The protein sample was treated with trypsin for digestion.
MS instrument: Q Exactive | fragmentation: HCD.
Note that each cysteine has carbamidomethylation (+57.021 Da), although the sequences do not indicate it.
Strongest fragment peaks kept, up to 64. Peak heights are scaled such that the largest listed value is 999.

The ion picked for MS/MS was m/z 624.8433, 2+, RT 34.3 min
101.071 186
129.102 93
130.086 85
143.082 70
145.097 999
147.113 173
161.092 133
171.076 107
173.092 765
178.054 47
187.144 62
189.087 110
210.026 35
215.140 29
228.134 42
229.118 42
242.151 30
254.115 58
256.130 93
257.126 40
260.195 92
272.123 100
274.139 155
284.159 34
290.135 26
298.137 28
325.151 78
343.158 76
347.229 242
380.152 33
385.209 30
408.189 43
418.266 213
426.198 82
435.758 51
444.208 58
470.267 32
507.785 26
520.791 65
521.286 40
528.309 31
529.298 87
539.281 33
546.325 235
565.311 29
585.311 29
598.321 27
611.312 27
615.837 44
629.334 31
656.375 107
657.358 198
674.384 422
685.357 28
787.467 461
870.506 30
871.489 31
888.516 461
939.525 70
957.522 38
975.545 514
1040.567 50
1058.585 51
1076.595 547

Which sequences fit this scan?
TATSTLQQASLK 0.99

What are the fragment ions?
147.113 → y1+ +K
260.195 → y2+ +L
347.229 → y3+ +S
418.266 → y4+ +A
546.325 → y5+ +Q
674.384 → y6+ +Q
787.467 → y7+ +L
888.516 → y8+ +T
975.545 → y9+ +S
1076.595 → y10+ +T
173.092 → b2+ +TA
274.139 → b3+ +T
129.102 → y1-H2O+
130.086 → y1-NH3+
528.309 → y5-H2O+
529.298 → y5-NH3+
656.375 → y6-H2O+
657.358 → y6-NH3+
870.506 → y8-H2O+
871.489 → y8-NH3+
435.758 → y8-H2O++
1058.585 → y10-H2O+
565.311 → y11-H2O++
256.130 → b3-H2O+
343.158 → b4-H2O+
444.208 → b5-H2O+
685.357 → b7-H2O+
145.097 → a2+
615.837 → precursor-H2O++
161.092 → internal TS-CO
171.076 → internal TS-H2O
187.144 → internal TL-CO
189.087 → internal TS
215.140 → internal TL
242.151 → internal LQ
257.126 → internal QQ
272.123 → internal TST-H2O
290.135 → internal TST
101.071 → Imm-Q

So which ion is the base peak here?
m/z 145.097 corresponds to a2+, i.e. the first 2 residues (TA), charge 1+, minus CO.

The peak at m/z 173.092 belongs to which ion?
m/z 173.092 is assigned as b2+, that is, the first 2 residues (TA), charge 1+.

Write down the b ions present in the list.
b2 and b3.